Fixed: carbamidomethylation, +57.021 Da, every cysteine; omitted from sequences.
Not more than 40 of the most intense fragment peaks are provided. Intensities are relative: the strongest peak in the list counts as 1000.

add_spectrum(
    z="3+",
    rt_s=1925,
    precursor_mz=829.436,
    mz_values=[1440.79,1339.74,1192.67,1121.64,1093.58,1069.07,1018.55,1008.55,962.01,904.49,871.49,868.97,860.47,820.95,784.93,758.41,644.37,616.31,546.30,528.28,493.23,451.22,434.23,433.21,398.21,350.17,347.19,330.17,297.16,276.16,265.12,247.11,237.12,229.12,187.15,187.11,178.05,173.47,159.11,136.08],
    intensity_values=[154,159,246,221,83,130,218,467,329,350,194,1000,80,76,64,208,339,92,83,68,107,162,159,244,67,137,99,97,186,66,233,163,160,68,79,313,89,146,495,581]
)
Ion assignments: 276.16 y2 +EK, 347.19 y3 +A, 434.23 y4 +S, 644.37 y6 +PL, 758.41 y7 +N, 871.49 y8 +L, 1008.55 y9 +H, 1121.64 y10 +I, 1192.67 y11 +A, 1339.74 y12 +F, 1440.79 y13 +T, 784.93 y14++ +Q, 868.97 y16++ +PA, 904.49 y17++ +A, 962.01 y18++ +D, 1018.55 y19++ +L, 1069.07 y20++ +T, 187.11 b2 +SV, 350.17 b3 +Y, 451.22 b4 +T, 330.17 y3-NH3, 860.47 y16-NH3++, 433.21 b4-H2O, 546.30 b5-H2O, 159.11 a2, 229.12 internal LD, 237.12 internal YT-CO, 247.11 internal YT-H2O, 265.12 internal YT, 297.16 internal PAQ, 398.21 internal PAQT, 493.23 internal YTLD, 616.31 internal PAQTFA, 136.08 Y immonium
Candidate peptides:
- SVYTLDAPAQTFAIHLNPLSAEK [firm]
Chemical formula: C113H176N28O35
Bonds covered: 18 of 22
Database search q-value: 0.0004
Neutral mass: 2485.286 Da
Order not shown by the fragments: S1-V2, P8-A9, P18-L19, E22-K23

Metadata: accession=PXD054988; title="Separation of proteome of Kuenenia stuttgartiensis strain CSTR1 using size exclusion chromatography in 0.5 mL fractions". The biological source of the sample is Candidatus Kuenenia stuttgartensis. Sample conditions: run type: fraction series; strain: CSTR1; material: cell extract; extract: size exclusion fraction F4 (0.5 mL); fraction: F4. Protease for the digest: trypsin. Recorded with HCD fragmentation (instrument: Orbitrap Fusion).